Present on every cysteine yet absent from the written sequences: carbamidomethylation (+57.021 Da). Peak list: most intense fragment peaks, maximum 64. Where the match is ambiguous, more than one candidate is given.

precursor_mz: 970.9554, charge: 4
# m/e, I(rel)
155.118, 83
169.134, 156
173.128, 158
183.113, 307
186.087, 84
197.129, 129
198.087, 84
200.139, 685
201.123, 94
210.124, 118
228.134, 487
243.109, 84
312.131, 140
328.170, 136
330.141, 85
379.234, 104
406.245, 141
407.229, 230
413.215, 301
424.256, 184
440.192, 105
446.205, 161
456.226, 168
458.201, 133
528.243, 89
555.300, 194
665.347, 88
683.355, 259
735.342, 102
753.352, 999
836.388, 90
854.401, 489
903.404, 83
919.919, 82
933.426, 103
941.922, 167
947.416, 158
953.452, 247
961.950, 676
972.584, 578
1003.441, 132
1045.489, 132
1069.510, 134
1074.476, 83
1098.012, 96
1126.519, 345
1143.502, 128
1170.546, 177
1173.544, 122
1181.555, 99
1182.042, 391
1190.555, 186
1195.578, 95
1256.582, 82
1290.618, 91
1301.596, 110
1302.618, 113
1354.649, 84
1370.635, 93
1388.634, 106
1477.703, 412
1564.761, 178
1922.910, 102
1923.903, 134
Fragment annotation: y6 (753.35); a2 (200.14); y18++ (961.95); y7 (854.40); b2 (228.13); y13 (1477.70); y23-NH3++ (1182.04); y22++ (1126.52); internal-SI-H2O (183.11); y3 (413.22); b6 (683.36); y8 (953.45); b4-NH3 (407.23); b5 (555.30); y23++ (1190.56); b4 (424.26); y14 (1564.76); internal-PVMQ (456.23); internal-PGGFS (446.21); internal-SI-CO (173.13); internal-VP-CO (169.13); b4-H2O (406.25); internal-PVM (328.17); y18 isotope (1923.90); y20++ (1069.51); b10 (1045.49); internal-VP (197.13); b11 (1173.54); b2-H2O (210.12); b13 (1301.60); b14 (1388.63); y18 (1922.91); y6-H2O (735.34); y23-H2O++ (1181.56); y21++ (1098.01); y10 (1195.58); internal-SI (201.12); b14-H2O (1370.64); y25++ (1290.62); y7-H2O (836.39); y4 (528.24); b6-H2O (665.35); internal-QGGS (330.14); internal-QN (243.11); internal-QG (186.09); y27++ (1354.65)
Putative peptide: QVPVMQGTGM[+15.9949]QGASIQGGSQPGGFSPGQNQVTPQDHEK
Match confidence: 99%
PTMs: oxidation on M10
Calculated mass: 3879.7904 Da
Error: +0.5 ppm
Matched intensity: 80%
Protein: Cleavage stimulation factor subunit 2 (CSTF2, P33240)
Observed mass: 3879.792 Da

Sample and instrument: Sample: Homo sapiens. The sample: strain: HEK293T; material: cells; method: Q Exactive, data-dependent MS/MS. Digestion: trypsin. Precursors were fragmented using HCD.